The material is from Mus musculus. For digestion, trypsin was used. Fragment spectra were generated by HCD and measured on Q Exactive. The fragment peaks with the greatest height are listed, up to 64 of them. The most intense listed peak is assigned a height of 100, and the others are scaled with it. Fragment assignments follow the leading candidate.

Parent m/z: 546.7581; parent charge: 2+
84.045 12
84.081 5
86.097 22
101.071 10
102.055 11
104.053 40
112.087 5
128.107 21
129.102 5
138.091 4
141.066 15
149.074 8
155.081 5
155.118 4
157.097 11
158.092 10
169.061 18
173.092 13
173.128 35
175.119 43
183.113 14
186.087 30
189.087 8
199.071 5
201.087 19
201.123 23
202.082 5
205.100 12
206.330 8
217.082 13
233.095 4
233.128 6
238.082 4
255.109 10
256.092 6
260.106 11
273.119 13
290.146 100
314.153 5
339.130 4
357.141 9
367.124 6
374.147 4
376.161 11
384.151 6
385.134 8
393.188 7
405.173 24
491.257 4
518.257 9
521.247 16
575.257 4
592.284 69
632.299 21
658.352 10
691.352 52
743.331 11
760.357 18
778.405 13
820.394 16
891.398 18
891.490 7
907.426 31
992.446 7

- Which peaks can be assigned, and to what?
  175.119 -> y1 +R, 393.188 -> y2 +W[Dioxidation], 521.247 -> y3 +Q, 592.284 -> y4 +A, 691.352 -> y5 +V, 820.394 -> y6 +E, 907.426 -> y7 +S, 186.087 -> b2 +AN, 273.119 -> b3 +S, 376.161 -> y2-17, 575.257 -> y4-17, 169.061 -> b2-17, 255.109 -> b3-18, 256.092 -> b3-17, 384.151 -> b4-18, 385.134 -> b4-17, 158.092 -> a2, 84.045 -> imm(E-18), 101.071 -> imm(Q), 102.055 -> imm(E), 112.087 -> imm(R-17)

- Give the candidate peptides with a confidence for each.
  ANSEVAQW[Dioxidation]R
Match confidence: good

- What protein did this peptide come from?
  Myosin-2 (Myh2, G3UW82), residues 1371 to 1379; it is shared, with other genes numbering 7.

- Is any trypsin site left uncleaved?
  It has none.

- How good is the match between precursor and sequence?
  The error is +1.9 ppm, given a calculated m/z of 546.7571.

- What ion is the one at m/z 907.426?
  m/z 907.426 is due to y7, that is, the last 7 residues (SEVAQWR), charge 1+.